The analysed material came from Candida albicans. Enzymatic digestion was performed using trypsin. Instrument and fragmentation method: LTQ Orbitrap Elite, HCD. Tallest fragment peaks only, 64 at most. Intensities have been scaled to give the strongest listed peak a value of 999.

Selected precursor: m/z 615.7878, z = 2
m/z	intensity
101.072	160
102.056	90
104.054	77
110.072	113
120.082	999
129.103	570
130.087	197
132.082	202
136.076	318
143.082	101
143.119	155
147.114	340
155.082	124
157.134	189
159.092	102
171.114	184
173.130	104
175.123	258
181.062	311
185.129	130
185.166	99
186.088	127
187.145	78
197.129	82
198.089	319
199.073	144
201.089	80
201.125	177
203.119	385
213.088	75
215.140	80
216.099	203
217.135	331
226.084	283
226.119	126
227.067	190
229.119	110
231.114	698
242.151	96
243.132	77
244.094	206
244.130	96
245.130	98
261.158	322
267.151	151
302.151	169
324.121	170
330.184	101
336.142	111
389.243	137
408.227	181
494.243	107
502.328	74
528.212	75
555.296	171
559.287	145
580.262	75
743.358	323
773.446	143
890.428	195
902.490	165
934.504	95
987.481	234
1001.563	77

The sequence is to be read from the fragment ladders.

The precursor is at m/z 615.7878, its charge is 2+, and its neutral mass is 1229.561 Da.

y series, reading in from the C-terminus, initial value water plus a proton (19.018):
y1 147.114: +128.096 = K
y2 261.158: +114.044 = N
y3 408.227: +147.069 = F
y4 555.296: +147.069 = F
y6 743.358: +188.062 = a gap, perhaps G + M, or S + T
y7 890.428: +147.070 = F
y8 987.481: +97.053 = P
Gap from the last y ion to MH+: 243.09 = a gap, perhaps D + Q, or E + N, or G + W

That gives <gap 243.09>PF<gap 188.062>FFNK; these steps do not settle the rest.

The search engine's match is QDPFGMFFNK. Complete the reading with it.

243.09 Da is QD, whose residues add up to 243.086.
188.062 Da is GM, whose residues add up to 188.062.
Peptide mass: 1229.554 Da (calculated).

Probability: 99%
Fragment assignments: {"101.072": "a1", "104.054": "Imm-M", "120.082": "Imm-F", "129.103": "y1-H2O", "130.087": "y1-NH3", "147.114": "y1", "216.099": "a2", "226.084": "b2-H2O", "227.067": "b2-NH3", "244.094": "b2", "244.130": "y2-NH3", "261.158": "y2", "302.151": "internal PFG", "324.121": "b3-NH3", "336.142": "internal FGM", "408.227": "y3", "494.243": "y8 2+", "528.212": "b5-NH3", "555.296": "y4", "580.262": "internal PFGMF", "743.358": "y6", "890.428": "y7", "987.481": "y8"}